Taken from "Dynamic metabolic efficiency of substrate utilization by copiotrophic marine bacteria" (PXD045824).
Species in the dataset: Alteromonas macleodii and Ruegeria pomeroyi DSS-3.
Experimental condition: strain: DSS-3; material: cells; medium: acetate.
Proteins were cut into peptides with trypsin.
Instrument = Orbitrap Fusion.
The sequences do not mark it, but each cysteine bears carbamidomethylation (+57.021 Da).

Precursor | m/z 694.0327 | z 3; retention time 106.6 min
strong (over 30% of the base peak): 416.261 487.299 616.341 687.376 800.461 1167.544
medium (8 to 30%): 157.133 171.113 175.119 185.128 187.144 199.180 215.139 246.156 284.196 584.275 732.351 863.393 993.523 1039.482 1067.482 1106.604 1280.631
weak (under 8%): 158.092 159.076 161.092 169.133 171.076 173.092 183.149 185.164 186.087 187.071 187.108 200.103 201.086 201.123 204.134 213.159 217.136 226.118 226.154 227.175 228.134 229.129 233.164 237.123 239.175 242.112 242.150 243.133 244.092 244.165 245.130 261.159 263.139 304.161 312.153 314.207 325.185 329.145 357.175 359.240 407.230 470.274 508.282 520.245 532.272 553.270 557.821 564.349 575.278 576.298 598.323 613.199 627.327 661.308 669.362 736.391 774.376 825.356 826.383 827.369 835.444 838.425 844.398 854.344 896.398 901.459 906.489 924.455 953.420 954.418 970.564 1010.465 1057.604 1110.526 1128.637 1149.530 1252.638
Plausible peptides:
1) TIVLHGDGMDAGLLAEAGIAR (confidence 0.99)
PTMs: none; Monoisotopic mass: 2079.0783 Da; Protein's organism: Ruegeria pomeroyi; Neutral mass: 2079.076 Da; Order taken from the database: T1-I2, L4-H5, G6-D7, G8-M9
Fragment assignments:
m/z 175.119: y1
m/z 246.156: y2
m/z 359.240: y3
m/z 416.261: y4
m/z 487.299: y5
m/z 616.341: y6
m/z 687.376: y7
m/z 800.461: y8
m/z 970.564: y10
m/z 215.139: b2
m/z 314.207: b3
m/z 564.349: b5
m/z 736.391: b7
m/z 924.455: b9
m/z 1039.482: b10
m/z 520.245: b10²⁺
m/z 1110.526: b11
m/z 1167.544: b12
m/z 584.275: b12²⁺
m/z 1280.631: b13
m/z 158.092: y1-NH3
m/z 229.129: y2-NH3
m/z 470.274: y5-NH3
m/z 598.323: y6-H2O
m/z 669.362: y7-H2O
m/z 1149.530: b12-H2O
m/z 575.278: b12-H2O²⁺
m/z 187.144: a2
m/z 1252.638: a13
m/z 157.133: int LA-CO
m/z 159.076: int DA-CO
m/z 171.113: int GL
m/z 173.092: int AE-CO
m/z 185.128: int LA
m/z 185.164: int IV-CO
m/z 187.071: int DA
m/z 199.180: int LL-CO
m/z 201.086: int AE
m/z 213.159: int IV
m/z 227.175: int LL
m/z 242.150: int AGL
m/z 244.092: int DAG
m/z 284.196: int GLL
m/z 329.145: int AEAG
m/z 357.175: int DAGL